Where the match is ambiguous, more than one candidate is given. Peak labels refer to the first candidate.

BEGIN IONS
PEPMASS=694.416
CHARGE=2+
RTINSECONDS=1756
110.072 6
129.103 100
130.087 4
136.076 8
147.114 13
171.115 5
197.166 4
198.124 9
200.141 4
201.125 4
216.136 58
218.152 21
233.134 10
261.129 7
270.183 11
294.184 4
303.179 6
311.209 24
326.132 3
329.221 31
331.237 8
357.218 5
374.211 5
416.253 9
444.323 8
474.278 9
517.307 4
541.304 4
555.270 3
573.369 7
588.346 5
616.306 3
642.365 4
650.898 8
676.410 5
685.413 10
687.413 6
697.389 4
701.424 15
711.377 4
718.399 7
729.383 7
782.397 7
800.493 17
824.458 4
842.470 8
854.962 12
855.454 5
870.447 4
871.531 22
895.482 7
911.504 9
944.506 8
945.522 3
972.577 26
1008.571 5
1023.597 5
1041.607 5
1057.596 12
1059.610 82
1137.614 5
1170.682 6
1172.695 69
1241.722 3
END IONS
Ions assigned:
  147.114 y1
  218.152 y2
  331.237 y3
  444.323 y4
  573.369 y5
  701.424 y6
  800.493 y7
  871.531 y8
  972.577 y9
  1059.610 y10
  1172.695 y11
  650.898 y12(2+)
  216.136 b2
  329.221 b3
  416.253 b4
  517.307 b5
  588.346 b6
  687.413 b7
  944.506 b9
  1057.596 b10
  1170.682 b11
  1241.722 b12
  129.103 y1-18
  130.087 y1-17
  200.141 y2-18
  201.125 y2-17
  1041.607 y10-18
  198.124 b2-18
  311.209 b3-18
  685.413 prec-18(2+)
  171.115 internal-AV
Matches:
#1 SKLSTAVQELIAK, probability 99%
Modifications: none; Chemical formula: C61H110N16O20; Theoretical neutral mass: 1386.8082 Da; Protein: Pyridoxal 5'-phosphate synthase (DEACI_2119, A0A8S0X1T7); Location: 2-14; Species: Acididesulfobacillus acetoxydans; Observed mass: 1386.817 Da; Order taken from the database: none

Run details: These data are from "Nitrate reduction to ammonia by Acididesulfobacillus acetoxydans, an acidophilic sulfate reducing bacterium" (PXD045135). The sample analysed here came from Acididesulfobacillus acetoxydans. Acididesulfobacillus acetoxydans, an acidophilic sulfate reducer, was grown with nitrate or sulfate as electron acceptor to find enzymes of dissimilatory nitrate reduction to ammonium. Comparative proteomics of four biological replicates per condition was performed. Proteolysis: trypsin. Instrument: Orbitrap Exploris 480 (fragmentation by HCD).